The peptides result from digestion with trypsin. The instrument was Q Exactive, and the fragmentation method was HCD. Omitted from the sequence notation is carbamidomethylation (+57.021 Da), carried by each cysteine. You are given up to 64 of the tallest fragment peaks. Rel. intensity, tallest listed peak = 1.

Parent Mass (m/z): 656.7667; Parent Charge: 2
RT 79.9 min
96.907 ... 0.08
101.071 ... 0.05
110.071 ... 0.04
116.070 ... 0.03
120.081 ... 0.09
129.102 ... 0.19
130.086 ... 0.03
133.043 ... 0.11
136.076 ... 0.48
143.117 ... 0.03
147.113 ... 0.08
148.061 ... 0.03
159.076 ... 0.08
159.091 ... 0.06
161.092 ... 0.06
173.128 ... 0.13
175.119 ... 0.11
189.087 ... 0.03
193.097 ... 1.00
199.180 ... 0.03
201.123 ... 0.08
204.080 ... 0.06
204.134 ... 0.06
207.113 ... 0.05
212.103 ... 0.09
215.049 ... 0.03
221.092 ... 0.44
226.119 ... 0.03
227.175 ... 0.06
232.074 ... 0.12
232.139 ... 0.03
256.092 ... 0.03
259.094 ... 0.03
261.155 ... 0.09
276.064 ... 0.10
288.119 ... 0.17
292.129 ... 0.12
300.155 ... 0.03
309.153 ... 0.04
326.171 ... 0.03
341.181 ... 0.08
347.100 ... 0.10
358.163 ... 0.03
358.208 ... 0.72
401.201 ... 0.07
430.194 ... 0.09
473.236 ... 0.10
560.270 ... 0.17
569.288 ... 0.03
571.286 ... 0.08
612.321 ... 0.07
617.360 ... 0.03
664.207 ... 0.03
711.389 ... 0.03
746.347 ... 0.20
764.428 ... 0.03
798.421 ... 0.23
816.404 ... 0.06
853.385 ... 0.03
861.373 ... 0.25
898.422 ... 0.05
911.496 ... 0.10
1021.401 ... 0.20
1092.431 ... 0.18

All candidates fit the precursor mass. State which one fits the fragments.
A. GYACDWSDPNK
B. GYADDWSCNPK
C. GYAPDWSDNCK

Select A (GYACDWSDPNK).

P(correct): 0.99
Ions assigned:
ion	m/z
y1	147.113
y2	261.155
y3	358.208
y4	473.236
y5	560.270
y6	746.347
y7	861.373
y8	1021.401
y9	1092.431
b2	221.092
b3	292.129
y1-H2O	129.102
y1-NH3	130.086
y3-NH3	341.181
a2	193.097
int(AC-CO)	204.080
int(PN)	212.103
int(AC)	232.074
int(CD)	276.064
int(ACD)	347.100
imm. C(cam)	133.043
imm. Y	136.076
imm. W	159.091